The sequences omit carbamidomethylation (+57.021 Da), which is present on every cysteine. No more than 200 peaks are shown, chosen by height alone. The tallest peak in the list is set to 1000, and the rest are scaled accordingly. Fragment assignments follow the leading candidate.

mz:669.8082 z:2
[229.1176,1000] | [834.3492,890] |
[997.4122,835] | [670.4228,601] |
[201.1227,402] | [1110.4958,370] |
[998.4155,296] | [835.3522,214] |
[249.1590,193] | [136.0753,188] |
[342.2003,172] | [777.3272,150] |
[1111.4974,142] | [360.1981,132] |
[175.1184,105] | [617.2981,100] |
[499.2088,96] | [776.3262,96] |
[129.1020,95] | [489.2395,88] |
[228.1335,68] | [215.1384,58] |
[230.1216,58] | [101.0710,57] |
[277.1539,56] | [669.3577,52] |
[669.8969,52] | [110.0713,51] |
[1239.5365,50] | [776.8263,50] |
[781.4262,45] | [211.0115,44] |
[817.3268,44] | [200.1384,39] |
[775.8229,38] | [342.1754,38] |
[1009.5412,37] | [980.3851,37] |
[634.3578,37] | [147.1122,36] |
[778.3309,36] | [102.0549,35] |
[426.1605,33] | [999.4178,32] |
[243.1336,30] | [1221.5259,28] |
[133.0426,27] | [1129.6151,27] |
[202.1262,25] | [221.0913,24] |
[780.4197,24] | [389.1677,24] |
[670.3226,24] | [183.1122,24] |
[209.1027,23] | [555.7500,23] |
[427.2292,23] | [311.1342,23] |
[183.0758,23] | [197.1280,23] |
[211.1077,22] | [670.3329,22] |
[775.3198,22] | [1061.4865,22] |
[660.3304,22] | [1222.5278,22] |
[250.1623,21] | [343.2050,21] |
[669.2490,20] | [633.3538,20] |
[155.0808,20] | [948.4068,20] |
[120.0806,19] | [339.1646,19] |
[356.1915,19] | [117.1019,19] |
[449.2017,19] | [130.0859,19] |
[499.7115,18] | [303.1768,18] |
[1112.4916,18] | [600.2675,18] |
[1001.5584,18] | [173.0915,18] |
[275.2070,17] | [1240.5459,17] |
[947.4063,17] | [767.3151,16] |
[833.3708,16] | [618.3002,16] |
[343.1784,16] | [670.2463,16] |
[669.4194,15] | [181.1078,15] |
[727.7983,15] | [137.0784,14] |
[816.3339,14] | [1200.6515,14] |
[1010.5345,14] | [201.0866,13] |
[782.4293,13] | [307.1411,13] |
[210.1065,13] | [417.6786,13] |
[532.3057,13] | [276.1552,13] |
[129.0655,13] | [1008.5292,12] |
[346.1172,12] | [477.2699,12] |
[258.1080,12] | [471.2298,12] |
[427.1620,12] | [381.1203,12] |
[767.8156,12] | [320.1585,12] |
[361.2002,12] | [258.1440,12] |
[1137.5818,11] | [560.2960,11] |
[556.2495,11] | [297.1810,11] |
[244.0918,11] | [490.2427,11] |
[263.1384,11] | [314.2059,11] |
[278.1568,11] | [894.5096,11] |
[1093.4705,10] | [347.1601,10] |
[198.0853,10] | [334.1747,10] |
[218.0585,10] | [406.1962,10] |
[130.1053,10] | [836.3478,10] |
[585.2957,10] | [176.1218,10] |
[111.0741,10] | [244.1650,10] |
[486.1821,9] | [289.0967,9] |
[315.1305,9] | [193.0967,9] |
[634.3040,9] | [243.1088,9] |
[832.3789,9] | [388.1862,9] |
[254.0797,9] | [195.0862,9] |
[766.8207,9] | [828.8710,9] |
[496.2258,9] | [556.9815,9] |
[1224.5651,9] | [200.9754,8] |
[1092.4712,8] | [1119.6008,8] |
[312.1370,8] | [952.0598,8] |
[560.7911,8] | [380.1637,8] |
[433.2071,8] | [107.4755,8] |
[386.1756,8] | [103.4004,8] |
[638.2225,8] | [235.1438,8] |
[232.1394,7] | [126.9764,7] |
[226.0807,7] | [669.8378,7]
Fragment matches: 175.1184 y1, 303.1768 y2, 360.1981 y3, 489.2395 y4, 617.2981 y5, 777.3272 y6, 389.1677 y6++, 834.3492 y7, 417.6786 y7++, 997.4122 y8, 499.2088 y8++, 1110.4958 y9, 555.7500 y9++, 1239.5365 y10, 229.1176 b2, 342.2003 b3, 471.2298 y4-H2O, 600.2675 y5-NH3, 380.1637 y6-H2O++, 816.3339 y7-H2O, 817.3268 y7-NH3, 980.3851 y8-NH3, 1093.4705 y9-NH3, 1221.5259 y10-H2O, 211.1077 b2-H2O, 201.1227 a2, 314.2059 a3, 193.0967 YG-CO internal, 215.1384 EI-CO internal, 218.0585 GC internal, 221.0913 YG internal, 243.1336 EI internal, 249.1590 IY-CO internal, 258.1080 QE internal, 277.1539 IY internal, 289.0967 CQ internal, 315.1305 QEG internal, 334.1747 IYG internal, 346.1172 GCQ internal, 381.1203 YGC internal, 388.1862 EIY-H2O internal, 406.1962 EIY internal, 101.0710 Q immonium, 102.0549 E immonium, 133.0426 C(cam) immonium, 136.0753 Y immonium, 137.0784 Y immonium isotope, 176.1218 y1 isotope, 202.1262 a2 isotope, 230.1216 b2 isotope, 250.1623 IY-CO internal isotope, 278.1568 IY internal isotope, 343.2050 b3 isotope, 361.2002 y3 isotope, 490.2427 y4 isotope, 499.7115 y8++ isotope, 556.2495 y9++ isotope, 618.3002 y5 isotope, 778.3309 y6 isotope, 835.3522 y7 isotope, 998.4155 y8 isotope, 999.4178 y8 2nd isotope, 1111.4974 y9 isotope, 1112.4916 y9 2nd isotope, 1222.5278 y10-H2O isotope, 1240.5459 y10 isotope
Suggested sequence: VEIYGCQEGQR
Match confidence: 99%
Alternatives: none found
Formula: C55H87N17O20S
Theoretical neutral mass: 1337.6034 Da
Share of listed intensity explained: 71%
Neutral mass: 1337.602 Da

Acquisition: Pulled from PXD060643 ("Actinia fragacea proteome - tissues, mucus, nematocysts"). Species: Actinia fragacea. Experimental condition: material: nematocysts; extract: SDT buffer protein extract, trypsin digest. enzyme=trypsin. Mass spectrometer: Q Exactive HF.